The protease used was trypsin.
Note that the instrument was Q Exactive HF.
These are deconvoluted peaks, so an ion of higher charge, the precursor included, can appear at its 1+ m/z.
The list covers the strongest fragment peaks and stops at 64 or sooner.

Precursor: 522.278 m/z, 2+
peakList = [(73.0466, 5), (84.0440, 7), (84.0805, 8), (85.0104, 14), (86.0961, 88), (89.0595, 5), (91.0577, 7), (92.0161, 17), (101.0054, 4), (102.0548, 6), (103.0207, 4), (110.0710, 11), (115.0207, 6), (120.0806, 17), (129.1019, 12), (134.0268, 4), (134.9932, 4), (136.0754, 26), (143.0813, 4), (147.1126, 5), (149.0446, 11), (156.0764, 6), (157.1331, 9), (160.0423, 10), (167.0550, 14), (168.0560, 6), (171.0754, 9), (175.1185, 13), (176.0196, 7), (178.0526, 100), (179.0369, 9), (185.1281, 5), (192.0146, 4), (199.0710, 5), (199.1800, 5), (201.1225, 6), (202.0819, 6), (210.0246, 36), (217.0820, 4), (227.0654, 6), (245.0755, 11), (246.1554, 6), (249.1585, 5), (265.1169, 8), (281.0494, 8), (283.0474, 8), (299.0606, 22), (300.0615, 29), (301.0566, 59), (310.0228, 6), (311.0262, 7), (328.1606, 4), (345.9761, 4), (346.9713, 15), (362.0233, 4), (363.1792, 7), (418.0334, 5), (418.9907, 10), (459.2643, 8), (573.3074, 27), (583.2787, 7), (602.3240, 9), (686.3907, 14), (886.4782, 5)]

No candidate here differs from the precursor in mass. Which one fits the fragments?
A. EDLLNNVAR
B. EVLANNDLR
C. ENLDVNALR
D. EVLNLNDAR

A

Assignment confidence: 0.99
Ions assigned: Imm-E-H2O = 84.04, Imm-L/I = 86.10, a1+ = 102.05, y1+ = 175.12, a2+ = 217.08, b2-H2O+ = 227.07, b2+ = 245.08, y2+ = 246.16, NNV internal = 328.16, y4+ = 459.26, y5+ = 573.31, y6+ = 686.39